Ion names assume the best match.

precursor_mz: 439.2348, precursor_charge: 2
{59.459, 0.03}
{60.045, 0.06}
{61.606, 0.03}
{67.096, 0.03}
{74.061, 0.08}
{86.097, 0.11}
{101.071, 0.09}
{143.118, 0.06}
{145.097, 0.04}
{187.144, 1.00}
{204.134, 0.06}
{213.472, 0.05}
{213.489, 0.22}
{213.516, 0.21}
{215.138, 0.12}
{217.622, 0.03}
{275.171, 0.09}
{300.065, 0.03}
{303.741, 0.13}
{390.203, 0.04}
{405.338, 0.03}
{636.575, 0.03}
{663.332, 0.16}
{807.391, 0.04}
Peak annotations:
204.13 y_2
275.17 y_3
390.20 y_4
663.33 y_7
215.14 b_2
74.06 a_1
187.14 a_2
86.10 imm. L/I
Candidate: TLATTDAGK (0.99)
Chemical formula: C36H64N10O15 | Calculated mass: 876.4553 Da | Precursor mass error: -0.2 ppm | Cleavages seen: 4 of 8 | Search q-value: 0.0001 | Protein match: Foldase protein PrsA (prsA, A0ABM9MS24) | Protein's organism: Fructobacillus tropaeoli | Neutral mass: 876.455 Da | Residues whose order the peaks leave open: T1-L2, A3-T5, G8-K9

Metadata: The sample was prepared from Fructobacillus tropaeoli. Sample conditions: strain: CRL 2034; material: cell-free extract; medium: MRSf; time: 24 h growth; extract: size-exclusion chromatography selenium peak fraction, trypsin digest. The protease used was trypsin. Setup: Q Exactive HF, HCD.